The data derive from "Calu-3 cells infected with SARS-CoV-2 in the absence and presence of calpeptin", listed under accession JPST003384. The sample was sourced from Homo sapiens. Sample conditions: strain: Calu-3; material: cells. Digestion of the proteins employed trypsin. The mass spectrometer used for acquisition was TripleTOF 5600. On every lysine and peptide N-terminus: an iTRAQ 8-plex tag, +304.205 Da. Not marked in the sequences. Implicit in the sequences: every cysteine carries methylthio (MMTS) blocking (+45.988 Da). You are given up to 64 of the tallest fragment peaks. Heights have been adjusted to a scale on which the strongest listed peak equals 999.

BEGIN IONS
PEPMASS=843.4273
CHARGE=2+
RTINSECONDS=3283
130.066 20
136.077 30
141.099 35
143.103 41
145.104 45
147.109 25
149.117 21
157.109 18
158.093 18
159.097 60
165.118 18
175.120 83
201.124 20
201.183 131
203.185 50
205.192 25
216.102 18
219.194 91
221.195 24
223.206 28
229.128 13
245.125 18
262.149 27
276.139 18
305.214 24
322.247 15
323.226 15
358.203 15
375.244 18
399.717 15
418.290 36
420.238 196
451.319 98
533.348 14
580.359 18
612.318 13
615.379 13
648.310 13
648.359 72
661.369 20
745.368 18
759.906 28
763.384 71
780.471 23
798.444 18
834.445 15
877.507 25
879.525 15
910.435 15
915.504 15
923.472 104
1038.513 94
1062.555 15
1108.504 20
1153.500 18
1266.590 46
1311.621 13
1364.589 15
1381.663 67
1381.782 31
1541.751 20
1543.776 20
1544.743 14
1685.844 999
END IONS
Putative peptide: DLDDFQSWLSR
Estimated probability: 99%
Theoretical neutral mass: 1684.8364 Da; Explained intensity: 58%; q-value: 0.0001; Neutral mass: 1684.840 Da; Order taken from the database: L2-D3, S7-W8
Assignments:
- 157.109: y1-H2O
- 158.093: y1-NH3
- 175.120: y1
- 245.125: y2-NH3
- 262.149: y2
- 305.214: tag ion
- 358.203: y3-NH3
- 420.238: b1
- 648.359: b3
- 745.368: b4-H2O
- 763.384: b4
- 910.435: b5
- 923.472: y7
- 1038.513: b6
- 1108.504: b7-NH3
- 1266.590: y10
- 1311.621: b8
- 1685.844: precursor